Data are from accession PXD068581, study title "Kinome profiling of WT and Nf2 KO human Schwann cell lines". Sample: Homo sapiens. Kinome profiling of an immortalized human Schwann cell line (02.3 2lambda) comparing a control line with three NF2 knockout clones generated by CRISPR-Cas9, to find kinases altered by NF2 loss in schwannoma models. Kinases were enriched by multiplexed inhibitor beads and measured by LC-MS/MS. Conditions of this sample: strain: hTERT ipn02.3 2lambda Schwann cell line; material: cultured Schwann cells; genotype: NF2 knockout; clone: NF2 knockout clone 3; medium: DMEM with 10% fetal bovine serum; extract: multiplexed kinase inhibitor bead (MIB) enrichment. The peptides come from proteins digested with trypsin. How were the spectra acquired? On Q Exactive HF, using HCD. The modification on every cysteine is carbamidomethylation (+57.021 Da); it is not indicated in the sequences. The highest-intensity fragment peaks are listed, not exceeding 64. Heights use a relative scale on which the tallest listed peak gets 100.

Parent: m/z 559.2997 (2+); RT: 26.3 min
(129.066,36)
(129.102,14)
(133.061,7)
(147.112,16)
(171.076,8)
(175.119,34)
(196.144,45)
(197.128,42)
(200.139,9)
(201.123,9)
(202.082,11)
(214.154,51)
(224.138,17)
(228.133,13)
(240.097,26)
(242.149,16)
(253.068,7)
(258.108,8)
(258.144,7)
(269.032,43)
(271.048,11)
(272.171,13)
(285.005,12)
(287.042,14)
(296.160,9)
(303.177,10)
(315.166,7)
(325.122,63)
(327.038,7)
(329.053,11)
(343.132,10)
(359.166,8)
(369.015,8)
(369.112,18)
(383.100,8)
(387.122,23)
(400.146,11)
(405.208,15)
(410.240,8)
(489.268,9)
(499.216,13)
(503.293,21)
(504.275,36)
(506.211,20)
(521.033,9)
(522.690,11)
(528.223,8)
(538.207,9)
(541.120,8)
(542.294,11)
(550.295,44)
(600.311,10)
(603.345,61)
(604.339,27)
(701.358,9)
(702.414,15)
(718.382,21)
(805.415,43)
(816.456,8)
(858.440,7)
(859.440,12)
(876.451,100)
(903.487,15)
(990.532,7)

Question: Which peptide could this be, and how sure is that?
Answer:
  QIASNTSLQR, probability 99%

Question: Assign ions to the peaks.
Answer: 175.119 = y1+, 214.154 = a2+, 224.138 = b2-H2O+, 242.149 = b2+, 296.160 = b3-NH3+, 303.177 = y2+, 503.293 = y4+, 550.295 = precursor-H2O++, 604.339 = y5+, 701.358 = y6-NH3+, 718.382 = y6+, 805.415 = y7+, 858.440 = y8-H2O+, 876.451 = y8+
Probable second peptide in the scan: ESSNVVVTER [z=2] - 405.208 = y3+, 504.275 = y4+, 603.345 = y5+, 702.414 = y6+, 816.456 = y7+, 903.487 = y8+